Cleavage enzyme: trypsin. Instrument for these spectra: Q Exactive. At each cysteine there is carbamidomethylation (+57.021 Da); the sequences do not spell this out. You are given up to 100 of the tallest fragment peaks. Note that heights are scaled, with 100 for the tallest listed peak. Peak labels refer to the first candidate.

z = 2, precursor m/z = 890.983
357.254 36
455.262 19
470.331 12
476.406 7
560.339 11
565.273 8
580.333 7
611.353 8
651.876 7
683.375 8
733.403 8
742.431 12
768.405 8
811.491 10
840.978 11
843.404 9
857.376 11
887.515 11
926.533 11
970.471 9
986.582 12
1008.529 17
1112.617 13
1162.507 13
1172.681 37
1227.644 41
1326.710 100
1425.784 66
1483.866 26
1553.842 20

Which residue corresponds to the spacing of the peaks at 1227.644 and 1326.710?
The interval measures 99.066 and matches valine (V), residue mass 99.068.

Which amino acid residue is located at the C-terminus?
Lysine (K).

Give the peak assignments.
y3 +PLK = 357.25, y4 +L = 470.33, y8 = 926.53, y9 +W = 1112.62, y10 +D = 1227.64, y11 +V = 1326.71, y12 +V = 1425.78, y13 +Q = 1553.84, b4 = 455.26, b8 = 970.47, y13-H2O^2 = 768.41

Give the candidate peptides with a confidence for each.
NLQVVDWDNNLLPLK
Estimated probability: 99%

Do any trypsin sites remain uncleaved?
There are none.

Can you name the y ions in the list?
y3, y4, y8, y9, y10, y11, y12 and y13.